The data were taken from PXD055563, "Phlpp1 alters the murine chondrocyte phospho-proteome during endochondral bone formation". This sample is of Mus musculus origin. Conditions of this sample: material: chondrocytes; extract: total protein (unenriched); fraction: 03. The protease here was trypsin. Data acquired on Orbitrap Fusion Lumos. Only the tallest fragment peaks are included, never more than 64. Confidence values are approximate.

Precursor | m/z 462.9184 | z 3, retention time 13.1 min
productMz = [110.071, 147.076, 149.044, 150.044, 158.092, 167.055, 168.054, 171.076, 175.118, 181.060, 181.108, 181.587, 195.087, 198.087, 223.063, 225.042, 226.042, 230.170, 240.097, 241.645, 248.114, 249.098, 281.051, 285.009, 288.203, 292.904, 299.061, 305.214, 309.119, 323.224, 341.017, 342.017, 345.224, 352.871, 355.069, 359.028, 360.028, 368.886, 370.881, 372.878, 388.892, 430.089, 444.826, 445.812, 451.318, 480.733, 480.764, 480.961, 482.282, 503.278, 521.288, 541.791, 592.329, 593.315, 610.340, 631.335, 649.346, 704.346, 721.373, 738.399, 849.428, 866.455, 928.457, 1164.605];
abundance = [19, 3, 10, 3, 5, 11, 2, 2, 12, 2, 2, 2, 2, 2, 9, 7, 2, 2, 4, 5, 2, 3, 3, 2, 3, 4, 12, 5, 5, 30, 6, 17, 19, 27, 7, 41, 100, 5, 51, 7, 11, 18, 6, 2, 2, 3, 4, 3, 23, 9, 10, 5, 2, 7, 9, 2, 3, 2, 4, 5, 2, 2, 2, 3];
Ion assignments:
m/z 110.071: imm(H)
m/z 158.092: y1-NH3
m/z 175.118: y1
m/z 241.645: y4^2+
m/z 288.203: y2
m/z 305.214: intact tag
m/z 345.224: y3
m/z 482.282: y4
m/z 503.278: b2-H2O
m/z 521.288: b2
m/z 593.315: y5-NH3
m/z 610.340: y5
m/z 631.335: b3-H2O
m/z 649.346: b3
m/z 721.373: y6-NH3
m/z 738.399: y6
m/z 849.428: y7-NH3
m/z 866.455: y7
Assignment: [TMTpro]-ESQQQHGLR - 99%
Modified residues: a TMTpro tag on the N-terminus | Monoisotopic mass: 1385.7336 Da | Error: -0.2 ppm | Explained intensity: 24% | Cleavages seen: 7 of 8 | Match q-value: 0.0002 | Taxon: Mus musculus | Neutral mass: 1385.733 Da